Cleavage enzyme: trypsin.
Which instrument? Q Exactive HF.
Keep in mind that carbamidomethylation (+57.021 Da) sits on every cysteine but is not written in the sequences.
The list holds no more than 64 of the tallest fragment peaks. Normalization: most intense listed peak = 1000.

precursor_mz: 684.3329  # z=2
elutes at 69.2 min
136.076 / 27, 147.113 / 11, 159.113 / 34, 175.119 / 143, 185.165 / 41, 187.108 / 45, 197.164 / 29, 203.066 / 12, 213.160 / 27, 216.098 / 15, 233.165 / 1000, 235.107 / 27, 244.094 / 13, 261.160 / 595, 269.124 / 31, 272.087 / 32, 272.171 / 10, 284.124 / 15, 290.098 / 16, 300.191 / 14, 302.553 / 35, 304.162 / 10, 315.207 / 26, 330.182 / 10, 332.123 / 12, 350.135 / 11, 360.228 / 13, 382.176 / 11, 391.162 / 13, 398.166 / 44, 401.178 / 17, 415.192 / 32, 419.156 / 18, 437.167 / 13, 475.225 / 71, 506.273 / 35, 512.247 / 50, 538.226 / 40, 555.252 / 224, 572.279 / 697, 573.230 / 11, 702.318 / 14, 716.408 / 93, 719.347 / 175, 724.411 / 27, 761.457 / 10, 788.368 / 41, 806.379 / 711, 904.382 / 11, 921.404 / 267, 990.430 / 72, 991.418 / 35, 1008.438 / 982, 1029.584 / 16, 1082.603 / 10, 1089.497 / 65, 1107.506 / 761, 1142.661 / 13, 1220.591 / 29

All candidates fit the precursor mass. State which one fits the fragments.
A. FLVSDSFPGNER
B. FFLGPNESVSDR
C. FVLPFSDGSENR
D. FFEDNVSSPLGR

Result: A, FLVSDSFPGNER. For the b and y ions, the match counts are 12 for A, 3 for B, 4 for C and 2 for D.

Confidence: firm
Fragment matches: 159.113 [VS-CO internal] | 175.119 [y(1)] | 185.165 [LV-CO internal] | 187.108 [VS internal] | 203.066 [SD internal] | 213.160 [LV internal] | 216.098 [NE-CO internal] | 233.165 [a(2)] | 235.107 [SF internal] | 244.094 [NE internal] | 261.160 [b(2)] | 269.124 [PGN internal] | 272.087 [SDS-H2O internal] | 290.098 [SDS internal] | 300.191 [LVS internal] | 304.162 [y(2)] | 332.123 [DSF-H2O internal] | 350.135 [DSF internal] | 360.228 [b(3)] | 398.166 [PGNE internal] | 401.178 [y(3)-NH3] | 437.167 [SDSF internal] | 475.225 [y(4)] | 555.252 [y(5)-NH3] | 572.279 [y(5)] | 702.318 [y(6)-NH3] | 719.347 [y(6)] | 788.368 [y(7)-H2O] | 806.379 [y(7)] | 904.382 [y(8)-NH3] | 921.404 [y(8)] | 990.430 [y(9)-H2O] | 991.418 [y(9)-NH3] | 1008.438 [y(9)] | 1089.497 [y(10)-H2O] | 1107.506 [y(10)] | 1220.591 [y(11)]